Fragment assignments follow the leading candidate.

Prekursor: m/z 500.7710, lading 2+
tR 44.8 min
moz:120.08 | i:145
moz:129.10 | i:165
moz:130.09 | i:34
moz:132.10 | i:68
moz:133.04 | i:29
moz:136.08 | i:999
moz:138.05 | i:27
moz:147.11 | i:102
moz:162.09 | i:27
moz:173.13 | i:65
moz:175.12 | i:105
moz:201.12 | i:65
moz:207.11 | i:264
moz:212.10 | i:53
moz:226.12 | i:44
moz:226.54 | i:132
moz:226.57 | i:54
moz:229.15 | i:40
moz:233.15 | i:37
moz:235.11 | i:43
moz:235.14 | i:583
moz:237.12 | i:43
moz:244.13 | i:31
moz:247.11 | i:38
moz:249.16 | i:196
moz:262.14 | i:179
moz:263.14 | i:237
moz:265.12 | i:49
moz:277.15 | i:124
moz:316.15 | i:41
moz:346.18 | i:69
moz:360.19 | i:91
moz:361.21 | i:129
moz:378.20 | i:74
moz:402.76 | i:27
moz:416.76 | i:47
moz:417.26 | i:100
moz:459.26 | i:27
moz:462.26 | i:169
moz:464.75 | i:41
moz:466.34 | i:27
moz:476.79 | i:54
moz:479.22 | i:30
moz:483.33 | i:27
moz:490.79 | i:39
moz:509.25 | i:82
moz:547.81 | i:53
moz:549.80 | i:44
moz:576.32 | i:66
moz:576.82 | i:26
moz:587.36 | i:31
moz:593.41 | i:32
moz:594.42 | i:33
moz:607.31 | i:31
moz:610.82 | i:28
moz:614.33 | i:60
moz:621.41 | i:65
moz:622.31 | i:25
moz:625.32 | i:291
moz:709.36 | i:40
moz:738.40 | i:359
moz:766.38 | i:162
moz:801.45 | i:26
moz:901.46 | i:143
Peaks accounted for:
  147.11 y1
  262.14 y2
  361.21 y3
  462.26 y4
  625.32 y5
  738.40 y6
  901.46 y7
  263.14 b2
  129.10 y1-H2O
  130.09 y1-NH3
  244.13 y2-H2O
  607.31 y5-H2O
  235.14 a2
  173.13 internal TV-CO
  201.12 internal TV
  237.12 internal YT-CO
  247.11 internal YT-H2O
  249.16 internal YI-CO
  265.12 internal YT
  277.15 internal YI
  316.15 internal TVD
  360.19 internal IYT-H2O
  378.20 internal IYT
  479.22 internal YTVD
  136.08 imm Y
Proposed peptide: VYIYTVDK (secure, 99%)
Modified residues: none | Matched intensity: 65% | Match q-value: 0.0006 | Species: Fervidobacterium changbaicum | Order not fixed by the main ion series: none

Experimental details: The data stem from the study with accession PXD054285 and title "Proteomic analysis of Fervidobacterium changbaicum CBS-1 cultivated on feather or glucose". The origin of the sample is Fervidobacterium changbaicum. Recorded for this sample: strain: CBS-1; genome: CP026721. The peptides come from proteins digested with trypsin. Data were collected on Orbitrap Exploris 480.